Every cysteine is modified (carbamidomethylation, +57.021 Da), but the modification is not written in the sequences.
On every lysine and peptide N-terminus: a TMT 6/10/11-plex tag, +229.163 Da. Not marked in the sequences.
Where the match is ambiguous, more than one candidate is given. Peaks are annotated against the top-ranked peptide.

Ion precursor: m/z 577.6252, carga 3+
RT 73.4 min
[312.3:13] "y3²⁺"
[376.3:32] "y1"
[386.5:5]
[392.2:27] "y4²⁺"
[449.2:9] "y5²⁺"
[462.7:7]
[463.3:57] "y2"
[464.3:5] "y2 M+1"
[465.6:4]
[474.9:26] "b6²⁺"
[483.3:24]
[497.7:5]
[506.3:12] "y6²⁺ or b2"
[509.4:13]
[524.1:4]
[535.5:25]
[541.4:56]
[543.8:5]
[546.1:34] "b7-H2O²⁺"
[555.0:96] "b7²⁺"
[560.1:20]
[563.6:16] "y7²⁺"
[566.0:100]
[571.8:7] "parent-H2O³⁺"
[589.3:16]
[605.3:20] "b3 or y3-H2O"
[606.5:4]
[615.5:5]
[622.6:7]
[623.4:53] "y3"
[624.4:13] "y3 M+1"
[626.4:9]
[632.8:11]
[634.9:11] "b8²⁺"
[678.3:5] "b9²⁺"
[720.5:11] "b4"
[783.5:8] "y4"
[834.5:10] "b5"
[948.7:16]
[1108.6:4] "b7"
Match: YLVDNNCCSK
Reliability: 0.99
Modified residues: only the fixed ones
Calculated monoisotopic mass: 1729.8533 Da
Mass error: +0.3 ppm
Share of listed intensity explained: 58%
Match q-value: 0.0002
From protein: NAD-dependent epimerase/dehydratase family protein (PAPYR_2414, A0ABQ8USP5)
Observed mass: 1729.854 Da
Stretches of unproven order: Y1-V3

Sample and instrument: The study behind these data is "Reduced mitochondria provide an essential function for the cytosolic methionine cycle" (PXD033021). Origin (species): Paratrimastix pyriformis. Recorded for this sample: material: cells; tmt channels: differential centrifugation subcellular fractions (LOPIT). The digest was prepared with trypsin. Spectra were acquired by CID fragmentation; the instrument was Orbitrap Fusion. Fragment tolerance: 0.5 m/z.